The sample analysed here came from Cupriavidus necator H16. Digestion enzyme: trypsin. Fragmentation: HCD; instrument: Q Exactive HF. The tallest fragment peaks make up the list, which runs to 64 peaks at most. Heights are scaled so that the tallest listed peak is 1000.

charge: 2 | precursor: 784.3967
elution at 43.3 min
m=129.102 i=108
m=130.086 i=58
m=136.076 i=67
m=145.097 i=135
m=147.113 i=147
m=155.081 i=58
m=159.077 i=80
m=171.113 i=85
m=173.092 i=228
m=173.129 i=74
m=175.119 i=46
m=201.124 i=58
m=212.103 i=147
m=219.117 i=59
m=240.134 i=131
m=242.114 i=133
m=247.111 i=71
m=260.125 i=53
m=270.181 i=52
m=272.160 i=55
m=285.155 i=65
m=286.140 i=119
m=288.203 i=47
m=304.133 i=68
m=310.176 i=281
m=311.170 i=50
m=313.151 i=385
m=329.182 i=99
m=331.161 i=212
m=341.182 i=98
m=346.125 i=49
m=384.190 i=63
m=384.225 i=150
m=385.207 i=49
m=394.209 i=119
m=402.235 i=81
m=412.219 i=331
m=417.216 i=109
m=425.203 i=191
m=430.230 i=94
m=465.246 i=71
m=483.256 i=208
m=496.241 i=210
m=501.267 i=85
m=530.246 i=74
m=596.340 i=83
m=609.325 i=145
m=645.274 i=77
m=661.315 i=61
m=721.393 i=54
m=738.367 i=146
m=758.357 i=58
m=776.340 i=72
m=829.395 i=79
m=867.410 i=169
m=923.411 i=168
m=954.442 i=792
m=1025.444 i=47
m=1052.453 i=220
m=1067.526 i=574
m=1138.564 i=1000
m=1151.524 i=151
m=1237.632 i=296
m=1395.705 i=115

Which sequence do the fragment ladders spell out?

The precursor at m/z 784.3967, charge 2+, has a neutral mass of 1566.779 Da.

Start at 19.018 (water plus a proton) and follow the y series from the C-terminus:
y1 147.113: +128.095 = K
y2 310.176: +163.063 = Y
y3 425.203: +115.027 = D
y4 496.241: +71.038 = A
y5 609.325: +113.084 = L/I
y6 738.367: +129.042 = E
y7 867.410: +129.043 = E
y8 954.442: +87.032 = S
y9 1067.526: +113.084 = L/I
y10 1138.564: +71.038 = A
y11 1237.632: +99.068 = V
y13 1395.705: +158.073 = possibly A + S, or G + T
Whole peptide (MH+) minus the last y ion: 172.08 = possibly A + T

Reading the b ions from the N-terminus, with a proton (1.007) as the start:
b2 173.092: +172.085 = possibly A + T
b4 331.161: +158.069 = possibly A + S, or G + T
b5 430.230: +99.069 = V
b6 501.267: +71.037 = A

Sequence with mass gaps: [172.085 Da][158.069 Da]VALSEELADYK. Any L could be I.

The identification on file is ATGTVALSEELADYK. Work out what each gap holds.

AT accounts for the 172.085 gap (calc. 172.085).
GT accounts for the 158.069 gap (calc. 158.069).
Total: 1566.778 Da calculated, 1566.779 Da from the precursor.

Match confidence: 99%
Fragment assignments:
m/z 147.113: y1+
m/z 310.176: y2+
m/z 425.203: y3+
m/z 496.241: y4+
m/z 609.325: y5+
m/z 738.367: y6+
m/z 867.410: y7+
m/z 954.442: y8+
m/z 1067.526: y9+
m/z 1138.564: y10+
m/z 1237.632: y11+
m/z 1395.705: y13+
m/z 173.092: b2+
m/z 331.161: b4+
m/z 430.230: b5+
m/z 501.267: b6+
m/z 129.102: y1-H2O+
m/z 130.086: y1-NH3+
m/z 155.081: b2-H2O+
m/z 212.103: b3-H2O+
m/z 313.151: b4-H2O+
m/z 412.219: b5-H2O+
m/z 483.256: b6-H2O+
m/z 596.340: b7-H2O+
m/z 145.097: a2+
m/z 402.235: a5+
m/z 159.077: int TG
m/z 173.129: int TV-CO
m/z 201.124: int TV
m/z 242.114: int TGT-H2O
m/z 260.125: int TGT
m/z 272.160: int TVA
m/z 329.182: int GTVA
m/z 346.125: int SEE
m/z 136.076: Imm-Y
Likely co-fragmented peptide: IGVM[+15.9949]VEFDGDEAAAK, charge 2, m/z 784.37; its peaks: b2+ 171.113, b3+ 270.181, b4+ 417.216, y7+ 661.315, y8+ 776.340, y9+ 923.411, y10+ 1052.453, y11+ 1151.524